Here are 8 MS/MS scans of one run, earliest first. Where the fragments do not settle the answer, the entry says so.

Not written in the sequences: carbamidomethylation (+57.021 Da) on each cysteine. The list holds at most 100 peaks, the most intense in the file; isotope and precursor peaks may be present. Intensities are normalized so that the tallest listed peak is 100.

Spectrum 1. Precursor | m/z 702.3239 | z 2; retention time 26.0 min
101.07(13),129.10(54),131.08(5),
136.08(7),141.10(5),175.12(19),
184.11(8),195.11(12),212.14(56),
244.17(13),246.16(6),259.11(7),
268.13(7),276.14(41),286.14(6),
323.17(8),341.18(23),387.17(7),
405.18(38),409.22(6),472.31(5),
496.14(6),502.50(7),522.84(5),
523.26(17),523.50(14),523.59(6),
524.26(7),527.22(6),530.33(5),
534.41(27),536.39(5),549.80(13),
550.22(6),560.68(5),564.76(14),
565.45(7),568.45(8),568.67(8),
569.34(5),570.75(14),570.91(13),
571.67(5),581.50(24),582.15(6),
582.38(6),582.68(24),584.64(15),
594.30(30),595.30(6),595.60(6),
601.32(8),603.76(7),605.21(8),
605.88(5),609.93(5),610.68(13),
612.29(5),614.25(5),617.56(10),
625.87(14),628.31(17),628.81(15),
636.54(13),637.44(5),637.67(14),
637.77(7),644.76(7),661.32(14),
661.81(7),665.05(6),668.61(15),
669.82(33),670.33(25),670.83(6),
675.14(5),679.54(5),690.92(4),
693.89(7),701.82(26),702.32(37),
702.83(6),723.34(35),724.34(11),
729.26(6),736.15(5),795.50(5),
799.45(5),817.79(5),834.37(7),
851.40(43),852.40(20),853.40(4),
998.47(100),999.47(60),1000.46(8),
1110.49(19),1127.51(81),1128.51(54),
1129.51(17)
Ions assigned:
175.12: y1
246.16: y2
409.22: y3
523.26: y4
594.30: y5
723.34: y6
851.40: y7
998.47: y8
1127.51: y9
628.31: y10^2+
276.14: b2
405.18: b3
834.37: y7-NH3
1110.49: y9-NH3
212.14: b2-CH4SO
259.11: b2-NH3
341.18: b3-CH4SO
387.17: b3-H2O
669.82: precursor-CH4SO^2+
701.82: precursor^2+
101.07: imm. Q
136.08: imm. Y
524.26: y4 13C
628.81: y10^2+ 13C
670.33: precursor-CH4SO^2+ 13C
670.83: precursor-CH4SO^2+ 13C2
702.32: precursor^2+ 13C
702.83: precursor^2+ 13C2
724.34: y6 13C
852.40: y7 13C
853.40: y7 13C2
999.47: y8 13C
1128.51: y9 13C
1129.51: y9 13C2
Plausible peptides:
  M(+15.99)KEFQEANYAR via the M+1 peak (high, 99%)

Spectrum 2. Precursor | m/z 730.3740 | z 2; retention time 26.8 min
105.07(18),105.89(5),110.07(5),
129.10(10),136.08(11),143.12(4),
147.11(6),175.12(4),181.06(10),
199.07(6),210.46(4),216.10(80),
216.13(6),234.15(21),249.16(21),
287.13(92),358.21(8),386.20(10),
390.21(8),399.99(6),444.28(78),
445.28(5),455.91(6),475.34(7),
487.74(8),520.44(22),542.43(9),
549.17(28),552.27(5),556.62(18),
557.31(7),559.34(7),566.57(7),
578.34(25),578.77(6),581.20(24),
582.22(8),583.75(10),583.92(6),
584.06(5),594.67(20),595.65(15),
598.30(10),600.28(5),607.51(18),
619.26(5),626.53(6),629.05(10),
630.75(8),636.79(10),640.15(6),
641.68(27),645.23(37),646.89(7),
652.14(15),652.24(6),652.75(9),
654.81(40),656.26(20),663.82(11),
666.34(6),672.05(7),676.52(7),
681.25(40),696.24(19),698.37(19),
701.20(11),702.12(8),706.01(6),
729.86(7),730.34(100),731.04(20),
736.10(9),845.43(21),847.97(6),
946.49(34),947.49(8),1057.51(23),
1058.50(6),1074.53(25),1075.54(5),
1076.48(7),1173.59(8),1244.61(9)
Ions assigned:
147.11: y1
234.15: y2
444.28: y4
845.43: y8
946.49: y9
1074.53: y10
1173.59: y11
216.10: b2
287.13: b3
386.20: b4
129.10: y1-H2O
216.13: y2-H2O
1057.51: y10-NH3
199.07: b2-NH3
358.21: a4
445.28: y4 13C
947.49: y9 13C
1075.54: y10 13C
Plausible peptides:
  SQAVQTN(+0.98)GTQPLSK (fairly high, 90%)
  SQAVQTNGTQ(+0.98)PLSK (very low, 5%)

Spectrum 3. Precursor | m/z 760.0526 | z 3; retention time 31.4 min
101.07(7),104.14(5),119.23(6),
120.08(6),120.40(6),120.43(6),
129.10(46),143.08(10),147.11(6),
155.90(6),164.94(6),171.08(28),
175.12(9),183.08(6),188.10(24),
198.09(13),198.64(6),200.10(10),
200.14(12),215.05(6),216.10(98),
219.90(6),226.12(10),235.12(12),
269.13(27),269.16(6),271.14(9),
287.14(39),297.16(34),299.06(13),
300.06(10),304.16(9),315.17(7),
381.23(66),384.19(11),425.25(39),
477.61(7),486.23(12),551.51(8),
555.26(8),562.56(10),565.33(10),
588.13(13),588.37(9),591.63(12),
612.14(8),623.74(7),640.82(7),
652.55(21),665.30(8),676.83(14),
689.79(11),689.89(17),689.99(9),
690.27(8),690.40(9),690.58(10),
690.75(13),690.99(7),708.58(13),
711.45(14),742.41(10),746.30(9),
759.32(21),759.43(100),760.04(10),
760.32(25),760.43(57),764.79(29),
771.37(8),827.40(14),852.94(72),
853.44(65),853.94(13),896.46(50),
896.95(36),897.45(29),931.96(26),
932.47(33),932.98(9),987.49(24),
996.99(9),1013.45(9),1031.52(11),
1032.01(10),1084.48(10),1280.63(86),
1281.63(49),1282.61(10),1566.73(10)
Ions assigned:
147.11: y1
381.23: y3
827.40: y7
1280.63: y12
640.82: y12^2+
852.94: y17^2+
896.46: y18^2+
931.96: y19^2+
1031.52: y21^2+
216.10: b2
287.14: b3
486.23: b5
129.10: y1-H2O
987.49: y20-NH3^2+
198.09: b2-H2O
269.13: b3-H2O
555.26: b6-H2O
188.10: a2
200.10: int(AQ)
200.14: int(AK)
226.12: int(PAG)
235.12: int(PH)
271.14: int(AQA)
297.16: int(PAGA)
384.19: int(QASP)
425.25: int(PAGAK)
101.07: imm. Q
853.44: y17^2+ 13C
896.95: y18^2+ 13C
897.45: y18^2+ 13C2
932.47: y19^2+ 13C
1281.63: y12 13C
Plausible peptides:
  NTAQASPAGAKPGIADSVMEPHK via the M+1 peak (fairly high, 90%)

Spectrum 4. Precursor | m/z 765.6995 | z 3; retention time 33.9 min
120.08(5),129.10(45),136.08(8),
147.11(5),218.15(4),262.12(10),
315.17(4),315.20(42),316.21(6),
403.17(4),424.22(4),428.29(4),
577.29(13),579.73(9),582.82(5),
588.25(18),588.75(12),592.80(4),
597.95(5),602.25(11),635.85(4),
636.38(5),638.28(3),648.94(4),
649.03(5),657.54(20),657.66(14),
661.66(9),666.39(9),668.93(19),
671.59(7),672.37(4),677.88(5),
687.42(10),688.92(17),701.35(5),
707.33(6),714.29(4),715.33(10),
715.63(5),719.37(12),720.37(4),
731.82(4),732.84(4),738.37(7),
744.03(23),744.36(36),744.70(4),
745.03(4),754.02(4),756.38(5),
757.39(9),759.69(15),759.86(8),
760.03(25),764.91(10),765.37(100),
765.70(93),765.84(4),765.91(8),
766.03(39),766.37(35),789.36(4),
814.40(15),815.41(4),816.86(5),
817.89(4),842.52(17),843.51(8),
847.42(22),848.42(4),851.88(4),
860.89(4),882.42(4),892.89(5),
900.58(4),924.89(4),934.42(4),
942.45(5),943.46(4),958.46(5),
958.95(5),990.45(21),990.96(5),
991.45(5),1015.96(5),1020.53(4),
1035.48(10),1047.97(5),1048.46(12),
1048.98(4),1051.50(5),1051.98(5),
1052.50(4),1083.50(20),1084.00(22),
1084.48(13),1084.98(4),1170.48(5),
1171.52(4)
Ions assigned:
147.11: y1
218.15: y2
315.20: y3
428.29: y4
719.37: y7
1020.53: y10
882.42: y16^2+
1047.97: y19^2+
1083.50: y20^2+
315.17: b3
588.25: b10^2+
731.82: b13^2+
816.86: b15^2+
990.45: b18^2+
129.10: y1-H2O
701.35: y7-H2O
744.36: y14-H2O^2+
1051.50: y20-CH4SO^2+
579.73: b10-NH3^2+
851.88: b16-NH3^2+
924.89: b17-H2O^2+
744.03: precursor-CH4SO^3+
759.69: precursor-NH3^3+
765.37: precursor^3+
316.21: y3 13C
588.75: b10^2+ 13C
720.37: y7 13C
760.03: precursor-NH3^3+ 13C
765.70: precursor^3+ 13C
766.03: precursor^3+ 13C2
766.37: precursor^3+ 13C3
1048.46: y19^2+ 13C
1084.00: y20^2+ 13C
Plausible peptides:
  KADSEEERDDVSTLGSM(+15.99)LPAK via the M+1 peak (high, 99%)

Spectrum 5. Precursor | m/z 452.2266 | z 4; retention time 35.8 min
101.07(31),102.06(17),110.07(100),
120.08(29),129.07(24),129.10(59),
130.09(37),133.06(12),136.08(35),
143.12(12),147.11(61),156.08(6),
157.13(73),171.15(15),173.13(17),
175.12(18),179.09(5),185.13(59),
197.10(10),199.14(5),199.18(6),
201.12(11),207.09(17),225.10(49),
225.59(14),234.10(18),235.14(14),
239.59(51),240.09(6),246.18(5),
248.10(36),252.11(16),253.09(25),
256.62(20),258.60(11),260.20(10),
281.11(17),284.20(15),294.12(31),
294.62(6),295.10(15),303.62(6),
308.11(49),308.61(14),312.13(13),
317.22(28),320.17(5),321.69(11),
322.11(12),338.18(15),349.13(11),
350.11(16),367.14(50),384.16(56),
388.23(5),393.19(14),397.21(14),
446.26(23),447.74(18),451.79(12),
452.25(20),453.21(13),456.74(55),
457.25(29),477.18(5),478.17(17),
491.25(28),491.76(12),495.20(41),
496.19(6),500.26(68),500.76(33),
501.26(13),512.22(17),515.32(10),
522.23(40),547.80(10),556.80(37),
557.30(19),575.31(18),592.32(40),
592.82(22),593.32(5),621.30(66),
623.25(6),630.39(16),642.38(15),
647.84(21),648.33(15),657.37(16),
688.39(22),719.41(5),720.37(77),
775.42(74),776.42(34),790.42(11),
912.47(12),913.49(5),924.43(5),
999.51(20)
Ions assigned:
147.11: y1
260.20: y2
317.22: y3
446.26: y4
575.31: y5
688.39: y6
775.42: y7
912.47: y8
456.74: y8^2+
999.51: y9
500.26: y9^2+
556.80: y10^2+
592.32: y11^2+
720.37: y13^2+
253.09: b2
367.14: b3
495.20: b4
248.10: b4^2+
623.25: b5
312.13: b5^2+
129.10: y1-H2O
130.09: y1-NH3
447.74: y8-H2O^2+
491.25: y9-H2O^2+
547.80: y10-H2O^2+
647.84: y12-NH3^2+
349.13: b3-H2O
350.11: b3-NH3
477.18: b4-H2O
478.17: b4-NH3
239.59: b4-NH3^2+
303.62: b5-NH3^2+
225.10: a2
157.13: int(AL-CO)
173.13: int(LS-CO)
185.13: int(AL)
201.12: int(LS)
320.17: int(LSH-H2O)
338.18: int(LSH)
101.07: imm. Q
102.06: imm. E
110.07: imm. H
457.25: y8^2+ 13C
491.76: y9-H2O^2+ 13C
500.76: y9^2+ 13C
501.26: y9^2+ 13C2
557.30: y10^2+ 13C
592.82: y11^2+ 13C
593.32: y11^2+ 13C2
648.33: y12-NH3^2+ 13C
776.42: y7 13C
Plausible peptides:
  HN(+0.98)NQQALSHSIEEGLK (medium, 75%)
  HNN(+0.98)QQALSHSIEEGLK (very low, 25%)

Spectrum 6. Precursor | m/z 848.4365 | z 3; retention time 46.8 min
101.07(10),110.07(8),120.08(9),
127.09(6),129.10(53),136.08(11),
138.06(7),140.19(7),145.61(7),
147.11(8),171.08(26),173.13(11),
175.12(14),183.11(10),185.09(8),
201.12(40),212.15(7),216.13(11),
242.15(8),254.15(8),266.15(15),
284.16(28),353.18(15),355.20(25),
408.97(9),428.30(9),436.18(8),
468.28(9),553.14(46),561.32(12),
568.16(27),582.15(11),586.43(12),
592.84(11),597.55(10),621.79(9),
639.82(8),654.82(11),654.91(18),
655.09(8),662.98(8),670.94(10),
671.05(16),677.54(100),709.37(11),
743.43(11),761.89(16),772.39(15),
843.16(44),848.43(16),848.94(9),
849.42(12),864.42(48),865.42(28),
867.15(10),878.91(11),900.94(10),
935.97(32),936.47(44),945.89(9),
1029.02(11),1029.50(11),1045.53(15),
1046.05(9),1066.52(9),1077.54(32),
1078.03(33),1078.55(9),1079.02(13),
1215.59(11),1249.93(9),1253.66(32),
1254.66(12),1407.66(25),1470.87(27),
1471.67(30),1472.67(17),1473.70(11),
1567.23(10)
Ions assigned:
175.12: y1
561.32: y5
864.42: y8
1471.67: y13
935.97: y17^2+
1029.02: y19^2+
1077.54: y20^2+
201.12: b2
183.11: b2-H2O
284.16: b3-H2O
173.13: a2
468.28: int(PSVAL)
120.08: imm. F
136.08: imm. Y
865.42: y8 13C
936.47: y17^2+ 13C
1078.03: y20^2+ 13C
1472.67: y13 13C
Plausible peptides:
  ISTSPSVALSKPYM(+15.99)TVSSEFPAAR via the M+1 peak (fairly high, 90%)

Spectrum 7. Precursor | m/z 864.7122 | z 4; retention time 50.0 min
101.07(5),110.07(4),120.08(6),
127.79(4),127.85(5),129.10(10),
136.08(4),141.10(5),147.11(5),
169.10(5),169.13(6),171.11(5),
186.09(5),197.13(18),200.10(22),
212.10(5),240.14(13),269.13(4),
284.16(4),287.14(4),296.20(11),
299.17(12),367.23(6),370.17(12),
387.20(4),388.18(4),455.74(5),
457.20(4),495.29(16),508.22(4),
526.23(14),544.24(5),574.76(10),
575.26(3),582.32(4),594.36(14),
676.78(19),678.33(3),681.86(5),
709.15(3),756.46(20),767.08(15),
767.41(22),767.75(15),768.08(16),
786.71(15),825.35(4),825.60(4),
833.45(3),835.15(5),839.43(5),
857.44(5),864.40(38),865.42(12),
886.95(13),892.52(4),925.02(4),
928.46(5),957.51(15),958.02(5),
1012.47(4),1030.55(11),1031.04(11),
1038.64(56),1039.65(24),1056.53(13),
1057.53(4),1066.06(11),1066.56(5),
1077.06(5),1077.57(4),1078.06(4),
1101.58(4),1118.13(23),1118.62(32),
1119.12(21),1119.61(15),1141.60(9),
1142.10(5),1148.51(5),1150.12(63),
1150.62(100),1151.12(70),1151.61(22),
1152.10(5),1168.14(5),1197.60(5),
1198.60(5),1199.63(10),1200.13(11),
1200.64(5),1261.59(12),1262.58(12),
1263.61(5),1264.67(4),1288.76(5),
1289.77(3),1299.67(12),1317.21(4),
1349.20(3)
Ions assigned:
147.11: y1
756.46: y7
1038.64: y10
1288.76: y12
1030.55: y18^2+
1066.06: y19^2+
1101.58: y20^2+
1150.12: y21^2+
767.08: y21^3+
1199.63: y22^2+
186.09: b3
287.14: b4
388.18: b5
857.44: b10
928.46: b11
1056.53: b12
129.10: y1-H2O
1141.60: y21-NH3^2+
269.13: b4-H2O
370.17: b5-H2O
457.20: b6-H2O
544.24: b7-H2O
839.43: b10-H2O
240.14: int(PAA)
284.16: int(SPV)
296.20: int(PVV)
299.17: int(VAQ)
367.23: int(PVVA)
387.20: int(PAAF)
495.29: int(PVVAQ)
594.36: int(PVVAQV)
101.07: imm. Q
110.07: imm. H
120.08: imm. F
136.08: imm. Y
767.41: y21^3+ 13C
767.75: y21^3+ 13C2
768.08: y21^3+ 13C3
1031.04: y18^2+ 13C
1039.65: y10 13C
1057.53: b12 13C
1066.56: y19^2+ 13C
1142.10: y21-NH3^2+ 13C
1150.62: y21^2+ 13C
1151.12: y21^2+ 13C2
1151.61: y21^2+ 13C3
1200.13: y22^2+ 13C
1289.77: y12 13C
Plausible peptides:
  GGATTSSPVVAQVPAAFYM(+15.99)QSVHLPGKPQTLAVK via the M+2 peak (fairly high, 90%)

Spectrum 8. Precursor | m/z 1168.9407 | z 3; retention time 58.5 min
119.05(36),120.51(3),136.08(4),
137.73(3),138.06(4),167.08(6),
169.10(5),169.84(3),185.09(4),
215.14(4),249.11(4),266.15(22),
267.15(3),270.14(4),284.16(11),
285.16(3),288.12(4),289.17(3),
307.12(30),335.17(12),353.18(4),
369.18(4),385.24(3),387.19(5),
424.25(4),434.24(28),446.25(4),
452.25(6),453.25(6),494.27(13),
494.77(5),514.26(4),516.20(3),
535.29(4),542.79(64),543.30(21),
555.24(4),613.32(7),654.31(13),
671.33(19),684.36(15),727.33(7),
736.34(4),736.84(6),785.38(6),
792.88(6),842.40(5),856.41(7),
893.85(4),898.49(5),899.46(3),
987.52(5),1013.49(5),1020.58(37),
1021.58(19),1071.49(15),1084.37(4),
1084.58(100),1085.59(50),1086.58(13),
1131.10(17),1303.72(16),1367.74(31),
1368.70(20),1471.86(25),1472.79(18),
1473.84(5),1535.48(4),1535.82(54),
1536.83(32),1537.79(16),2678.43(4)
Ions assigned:
987.52: y9
494.27: y9^2+
1084.58: y10
542.79: y10^2+
1367.74: y13
684.36: y13^2+
1535.82: y15
288.12: b3
387.19: b4
671.33: b7
785.38: b8
856.41: b9
1071.49: b11
1020.58: y10-CH4SO
369.18: b4-H2O
555.24: b6-NH3
654.31: b7-NH3
167.08: int(PS-H2O)
169.10: int(PA)
185.09: int(PS)
215.14: int(LT)
266.15: int(PAP)
270.14: int(TPA)
284.16: int(PSV)
353.18: int(PAPS)
385.24: int(VALT)
452.25: int(PAPSV)
613.32: int(PSSELV)
267.15: int(PAP) 13C
494.77: y9^2+ 13C
543.30: y10^2+ 13C
1021.58: y10-CH4SO 13C
1085.59: y10 13C
1536.83: y15 13C
Plausible peptides:
  AESVANVNANTPSSELVALTPAPSVPPPTLAM(+15.99)VSR via the M+1 peak (fairly high, 90%)

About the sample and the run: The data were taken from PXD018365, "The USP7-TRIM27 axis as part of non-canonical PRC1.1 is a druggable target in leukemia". Sample from Homo sapiens. Recorded for this sample: strain: K562; genotype: expressing GFP-RING1B; treatment: vehicle (DMSO); extract: GFP-Trap pull-down. Enzyme: trypsin. Data were collected with HCD fragmentation on Q Exactive.